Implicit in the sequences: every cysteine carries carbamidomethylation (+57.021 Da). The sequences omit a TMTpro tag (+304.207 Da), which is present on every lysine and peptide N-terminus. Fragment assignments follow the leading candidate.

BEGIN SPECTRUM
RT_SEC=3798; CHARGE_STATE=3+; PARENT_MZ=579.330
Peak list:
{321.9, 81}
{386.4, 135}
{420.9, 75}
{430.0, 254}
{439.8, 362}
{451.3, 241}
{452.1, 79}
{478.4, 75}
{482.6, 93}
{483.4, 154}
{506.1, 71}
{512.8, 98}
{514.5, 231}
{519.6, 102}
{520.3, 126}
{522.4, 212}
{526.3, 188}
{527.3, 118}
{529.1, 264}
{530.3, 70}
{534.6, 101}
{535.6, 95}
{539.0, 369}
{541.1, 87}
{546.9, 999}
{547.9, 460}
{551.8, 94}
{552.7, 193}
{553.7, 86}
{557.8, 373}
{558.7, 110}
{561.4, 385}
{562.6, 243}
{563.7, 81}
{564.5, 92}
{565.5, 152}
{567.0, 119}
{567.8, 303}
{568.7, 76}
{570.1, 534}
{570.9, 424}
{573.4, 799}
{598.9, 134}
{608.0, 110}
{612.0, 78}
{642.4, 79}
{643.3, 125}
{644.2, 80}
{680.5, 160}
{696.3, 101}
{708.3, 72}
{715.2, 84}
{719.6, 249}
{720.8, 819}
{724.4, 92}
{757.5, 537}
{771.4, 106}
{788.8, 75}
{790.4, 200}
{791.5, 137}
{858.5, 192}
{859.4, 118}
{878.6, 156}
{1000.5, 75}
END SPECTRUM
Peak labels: 321.9 [b3^2+] | 386.4 [b4^2+] | 420.9 [b5-H2O^2+] | 430.0 [b5^2+] | 439.8 [y6^2+] | 451.3 [y1] | 478.4 [b6^2+] | 483.4 [y7^2+] | 522.4 [y2] | 529.1 [b7^2+] | 561.4 [y3-H2O] | 573.4 [precursor-H2O^3+] | 598.9 [b9-H2O^2+] | 608.0 [b9^2+] | 642.4 [b3] | 643.3 [b10^2+] | 680.5 [y4] | 771.4 [b4] | 858.5 [b5] | 859.4 [b5 M+1] | 878.6 [y6]
Peptide matches: {"VTHESPTTGAK": "confident, 98%"}
Share of listed intensity explained: 32%
Backbone bonds with an ion: 7 of 10
From protein: BTB/POZ domain-containing protein 2 (BTBD2, Q9BX70)
Protein positions: 486-496
Taxon: Homo sapiens
Order not fixed by the main ion series: V1-H3, T8-G9

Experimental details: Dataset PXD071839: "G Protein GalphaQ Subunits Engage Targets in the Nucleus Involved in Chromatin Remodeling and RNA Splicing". The sample under study is from Homo sapiens. The sample: strain: HEK293A; material: cells; extract: streptavidin pulldown of biotinylated proteins; multiplexed conditions: Galphaq(Q209L)-TurboID, Galphaq(wild type)-TurboID, TurboID-CaaX control. The peptides come from proteins digested with trypsin. The spectra come from Orbitrap Fusion, and fragmentation was by CID. Fragment masses are of low resolution, good to about 0.5 m/z.